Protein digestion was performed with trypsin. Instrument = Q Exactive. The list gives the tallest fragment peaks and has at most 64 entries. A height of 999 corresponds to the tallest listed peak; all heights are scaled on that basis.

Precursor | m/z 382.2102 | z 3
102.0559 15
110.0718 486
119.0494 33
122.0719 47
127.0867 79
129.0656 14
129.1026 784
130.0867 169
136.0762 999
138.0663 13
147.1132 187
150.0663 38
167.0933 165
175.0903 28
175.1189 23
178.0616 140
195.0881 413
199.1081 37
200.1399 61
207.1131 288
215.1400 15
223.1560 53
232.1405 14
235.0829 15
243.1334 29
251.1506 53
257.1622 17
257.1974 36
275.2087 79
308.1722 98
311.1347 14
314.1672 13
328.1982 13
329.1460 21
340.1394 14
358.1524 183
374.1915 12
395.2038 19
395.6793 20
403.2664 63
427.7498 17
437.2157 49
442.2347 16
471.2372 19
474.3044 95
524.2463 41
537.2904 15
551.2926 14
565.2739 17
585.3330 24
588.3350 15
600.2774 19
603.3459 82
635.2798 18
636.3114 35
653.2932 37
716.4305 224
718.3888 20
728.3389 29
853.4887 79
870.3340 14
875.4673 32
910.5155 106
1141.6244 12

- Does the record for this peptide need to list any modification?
  No, nothing to report.

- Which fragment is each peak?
  102.0559 immonium E
110.0718 immonium H
129.0656 int. AG
129.1026 y1-H2O+
130.0867 y1-NH3+
136.0762 immonium Y
147.1132 y1+
167.0933 int. GH-CO
195.0881 int. GH
200.1399 int. AK
207.1131 a2+
215.1400 int. LE-CO
223.1560 int. HL-CO
243.1334 int. LE
251.1506 int. HL
257.1622 int. GAK
257.1974 y2-H2O+
275.2087 y2+
308.1722 int. GHL
328.1982 int. AGAK
329.1460 int. EAGA
358.1524 int. YGH
403.2664 y4+
437.2157 int. GHLE
471.2372 int. YGHL
474.3044 y5+
537.2904 y10++
585.3330 y6-H2O+
603.3459 y6+
716.4305 y7+
853.4887 y8+
910.5155 y9+

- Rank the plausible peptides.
  AYGHLEAGAKK
Posterior probability: 0.99

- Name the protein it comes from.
  Glyceraldehyde-3-phosphate dehydrogenase (HMPREF9195_01187, A0AA87NQA6, Treponema medium), residues 112 to 122.

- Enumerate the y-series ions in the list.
  y1, y2, y4, y5, y6, y7, y8, y9 and y10.